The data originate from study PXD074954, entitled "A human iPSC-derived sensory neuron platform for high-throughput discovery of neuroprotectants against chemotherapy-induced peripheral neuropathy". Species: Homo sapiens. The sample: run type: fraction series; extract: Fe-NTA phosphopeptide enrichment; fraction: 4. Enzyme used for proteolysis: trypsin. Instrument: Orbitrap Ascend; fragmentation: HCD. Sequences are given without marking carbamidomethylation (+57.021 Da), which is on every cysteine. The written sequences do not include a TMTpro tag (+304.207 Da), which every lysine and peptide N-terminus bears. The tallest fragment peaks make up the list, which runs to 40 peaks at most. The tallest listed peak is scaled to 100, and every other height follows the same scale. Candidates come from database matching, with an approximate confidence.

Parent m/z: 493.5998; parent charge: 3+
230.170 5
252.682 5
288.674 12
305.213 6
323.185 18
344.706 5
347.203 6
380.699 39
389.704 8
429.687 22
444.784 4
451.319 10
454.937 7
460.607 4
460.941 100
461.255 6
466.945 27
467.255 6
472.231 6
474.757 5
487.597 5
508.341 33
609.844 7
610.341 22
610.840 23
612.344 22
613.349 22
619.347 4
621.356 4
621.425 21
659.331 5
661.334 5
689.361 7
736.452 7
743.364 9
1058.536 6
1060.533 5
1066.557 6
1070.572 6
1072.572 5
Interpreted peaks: b2 2+ (288.674), whole tag (305.213), b3-H3PO4 2+ (323.185), b4-H3PO4 2+ (380.699), b4 2+ (429.687), y1 (451.319), parent-H3PO4 3+ (460.941), parent-H2O 3+ (487.597), y2 (508.341), y3 (621.425), y4 (736.452)
Candidate: RDS[Phospho]DLGK
Probability correct: 99%
Elemental formula: C47[13C]14H106N13[15N]4O22P
Calculated mass: 1477.7787 Da
Precursor error: -0.8 ppm
Share of listed intensity explained: 52%
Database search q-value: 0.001
Protein match: Leiomodin-1 (LMOD1, P29536)
Organism: Homo sapiens
Observed mass: 1477.778 Da
Stretches of unproven order: R1-D2